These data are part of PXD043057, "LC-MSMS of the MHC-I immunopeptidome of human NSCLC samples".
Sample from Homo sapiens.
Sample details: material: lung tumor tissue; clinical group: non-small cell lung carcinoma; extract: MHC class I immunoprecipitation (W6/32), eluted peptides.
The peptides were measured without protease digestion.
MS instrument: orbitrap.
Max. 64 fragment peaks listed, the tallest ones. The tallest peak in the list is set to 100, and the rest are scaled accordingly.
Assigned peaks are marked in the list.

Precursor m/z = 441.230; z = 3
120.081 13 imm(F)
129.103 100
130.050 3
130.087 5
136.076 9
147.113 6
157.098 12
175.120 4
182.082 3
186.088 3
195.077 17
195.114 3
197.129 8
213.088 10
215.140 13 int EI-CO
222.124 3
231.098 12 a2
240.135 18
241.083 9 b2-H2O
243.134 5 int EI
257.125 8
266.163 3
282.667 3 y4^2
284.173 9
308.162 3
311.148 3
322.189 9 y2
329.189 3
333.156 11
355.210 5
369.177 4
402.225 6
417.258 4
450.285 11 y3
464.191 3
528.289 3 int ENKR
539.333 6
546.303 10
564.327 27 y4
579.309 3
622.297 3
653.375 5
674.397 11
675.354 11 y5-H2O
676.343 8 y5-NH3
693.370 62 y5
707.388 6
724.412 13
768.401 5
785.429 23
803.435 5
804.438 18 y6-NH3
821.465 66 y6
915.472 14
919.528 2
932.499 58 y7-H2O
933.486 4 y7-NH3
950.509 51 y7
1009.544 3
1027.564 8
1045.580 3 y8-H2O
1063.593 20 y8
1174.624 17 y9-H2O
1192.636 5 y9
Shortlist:
1. EEIEKENKRF (prob. 99%)
Molecular formula: C57H92N16O20; Calculated monoisotopic mass: 1320.6674 Da; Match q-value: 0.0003; Source protein: NEDD4-binding protein 1 (N4BP1, O75113); Residues: 382-391; Precursor neutral mass: 1320.668 Da; Residues the ladder does not order: R9-F10
Probably mixed in: GVANALAHK/2 at m/z 440.75, with y1 at 147.113, b2 at 157.098, y2 at 284.173, y3 at 355.210, y5 at 539.333, y6 at 653.375, y7 at 724.412